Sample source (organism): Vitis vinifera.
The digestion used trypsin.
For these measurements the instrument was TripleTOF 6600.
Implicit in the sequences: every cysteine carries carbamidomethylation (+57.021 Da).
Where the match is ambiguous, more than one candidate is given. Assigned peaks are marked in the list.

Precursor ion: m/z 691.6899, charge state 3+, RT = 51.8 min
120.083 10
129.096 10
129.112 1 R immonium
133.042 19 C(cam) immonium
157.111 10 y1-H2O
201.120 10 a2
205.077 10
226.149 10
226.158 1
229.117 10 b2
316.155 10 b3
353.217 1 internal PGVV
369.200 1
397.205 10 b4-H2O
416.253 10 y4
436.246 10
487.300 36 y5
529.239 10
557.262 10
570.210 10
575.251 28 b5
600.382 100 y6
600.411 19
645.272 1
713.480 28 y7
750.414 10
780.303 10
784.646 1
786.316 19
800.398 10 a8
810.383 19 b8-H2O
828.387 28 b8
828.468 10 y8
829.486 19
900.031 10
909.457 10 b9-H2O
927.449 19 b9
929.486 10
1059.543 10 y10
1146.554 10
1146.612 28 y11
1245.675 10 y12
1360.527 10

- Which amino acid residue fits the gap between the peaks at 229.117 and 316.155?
  Difference 87.038, in line with serine (S) (residue mass 87.032).

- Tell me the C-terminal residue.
  Residue: arginine (R).

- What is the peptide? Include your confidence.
  VESVCPGVVSCADILAVAAR
ID confidence: 0.99
Not ruled out: nothing close

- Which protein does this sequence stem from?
  Peroxidase (PNC1_23, A0A438F8Z7), residues 89 to 108.

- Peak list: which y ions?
  y4, y5, y6, y7, y8, y10, y11 and y12.